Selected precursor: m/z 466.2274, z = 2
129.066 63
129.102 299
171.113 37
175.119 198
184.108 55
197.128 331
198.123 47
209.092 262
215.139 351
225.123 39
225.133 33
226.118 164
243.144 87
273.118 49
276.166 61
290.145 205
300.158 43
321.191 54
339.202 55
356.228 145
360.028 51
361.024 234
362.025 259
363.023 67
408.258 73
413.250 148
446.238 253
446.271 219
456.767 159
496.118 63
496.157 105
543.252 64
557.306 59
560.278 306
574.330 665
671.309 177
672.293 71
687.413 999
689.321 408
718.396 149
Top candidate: EIENGVDR
Confidence: confident
PTMs: none; Calculated mass: 930.4407 Da; Precursor error: -0.5 ppm; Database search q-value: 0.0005; Protein's organism: Spironucleus salmonicida; Observed mass: 930.440 Da
Marked peaks:
- y1, 175.119
- a2, 215.139
- b2-H2O, 225.123
- y2-NH3, 273.118
- y2, 290.145
- y4, 446.238
- y5, 560.278
- y6-H2O, 671.309
- y6-NH3, 672.293
- y6, 689.321

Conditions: Species of origin: Spironucleus salmonicida. Peptides were produced with trypsin as the protease. Analysis was carried out on Orbitrap Fusion Lumos.